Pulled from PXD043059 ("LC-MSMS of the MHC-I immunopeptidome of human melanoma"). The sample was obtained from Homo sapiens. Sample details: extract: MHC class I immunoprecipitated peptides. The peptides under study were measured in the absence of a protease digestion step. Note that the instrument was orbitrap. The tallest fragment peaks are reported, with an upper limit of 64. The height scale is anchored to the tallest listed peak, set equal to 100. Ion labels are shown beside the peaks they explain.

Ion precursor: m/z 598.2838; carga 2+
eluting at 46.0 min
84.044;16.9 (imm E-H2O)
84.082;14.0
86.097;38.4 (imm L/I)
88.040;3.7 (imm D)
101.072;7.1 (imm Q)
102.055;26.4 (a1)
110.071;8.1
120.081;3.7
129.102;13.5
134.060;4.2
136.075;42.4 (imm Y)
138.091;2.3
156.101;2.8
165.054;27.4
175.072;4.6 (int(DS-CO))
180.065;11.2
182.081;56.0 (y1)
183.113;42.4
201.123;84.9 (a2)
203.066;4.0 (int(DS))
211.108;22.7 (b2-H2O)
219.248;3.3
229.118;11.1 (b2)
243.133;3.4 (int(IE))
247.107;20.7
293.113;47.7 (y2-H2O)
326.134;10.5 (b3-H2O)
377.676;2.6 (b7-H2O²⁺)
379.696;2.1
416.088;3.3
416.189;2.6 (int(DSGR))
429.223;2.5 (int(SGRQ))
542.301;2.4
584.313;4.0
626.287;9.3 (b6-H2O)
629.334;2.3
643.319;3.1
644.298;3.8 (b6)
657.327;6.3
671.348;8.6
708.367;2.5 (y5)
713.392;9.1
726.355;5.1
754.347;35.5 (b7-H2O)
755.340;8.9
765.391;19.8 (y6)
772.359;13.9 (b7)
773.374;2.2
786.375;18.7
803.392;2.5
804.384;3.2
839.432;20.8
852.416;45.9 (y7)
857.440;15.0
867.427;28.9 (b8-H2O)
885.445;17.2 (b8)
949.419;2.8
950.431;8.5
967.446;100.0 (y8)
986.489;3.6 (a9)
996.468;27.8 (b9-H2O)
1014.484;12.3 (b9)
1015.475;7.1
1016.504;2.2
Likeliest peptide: EVDSGRQIEY (0.99)
Modified residues: none
Molecular formula: C50H78N14O20
Calculated mass: 1194.5517 Da
Precursor error: +1.1 ppm
Share of listed intensity explained: 71%
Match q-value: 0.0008
Source protein: Lamin-B1 (LMNB1, P20700)
Position in protein: 229-238
Neutral mass: 1194.553 Da